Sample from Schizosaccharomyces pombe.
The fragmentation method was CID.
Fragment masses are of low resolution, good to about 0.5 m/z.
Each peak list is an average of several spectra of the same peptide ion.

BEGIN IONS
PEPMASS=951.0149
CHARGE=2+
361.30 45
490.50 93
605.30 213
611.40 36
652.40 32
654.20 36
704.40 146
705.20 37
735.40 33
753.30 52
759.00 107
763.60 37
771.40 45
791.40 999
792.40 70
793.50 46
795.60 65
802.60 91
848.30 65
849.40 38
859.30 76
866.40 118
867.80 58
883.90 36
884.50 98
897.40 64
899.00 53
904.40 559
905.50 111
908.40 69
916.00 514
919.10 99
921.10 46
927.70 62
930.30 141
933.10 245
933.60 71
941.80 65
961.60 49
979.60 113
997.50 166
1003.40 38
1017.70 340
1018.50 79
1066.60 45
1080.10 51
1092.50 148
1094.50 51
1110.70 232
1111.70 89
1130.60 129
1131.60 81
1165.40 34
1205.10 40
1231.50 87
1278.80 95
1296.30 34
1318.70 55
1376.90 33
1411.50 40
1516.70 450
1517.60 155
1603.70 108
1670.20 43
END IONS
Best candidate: IALSPTSTLLLSVDEEGR
Reliability: 99%
Modifications: none
Elemental formula: C82H141N21O30
Bond coverage: 12 of 17
Organism: Schizosaccharomyces pombe
Residues whose order the peaks leave open: I1-L3, P5-T6, E16-R18
What each peak is: 361.30 -> y3, 490.50 -> y4, 605.30 -> y5, 704.40 -> y6, 791.40 -> y7, 904.40 -> y8, 1017.70 -> y9, 1130.60 -> y10, 1231.50 -> y11, 1318.70 -> y12, 1516.70 -> y14, 759.00 -> y14^2, 1603.70 -> y15, 802.60 -> y15^2, 771.40 -> b8, 884.50 -> b9, 997.50 -> b10, 1110.70 -> b11, 652.40 -> b7-H2O, 753.30 -> b8-H2O, 866.40 -> b9-H2O, 979.60 -> b10-H2O, 1092.50 -> b11-H2O, 1278.80 -> b13-H2O, 792.40 -> y7+i, 905.50 -> y8+i, 1111.70 -> b11+i, 1131.60 -> y10+i, 1517.60 -> y14+i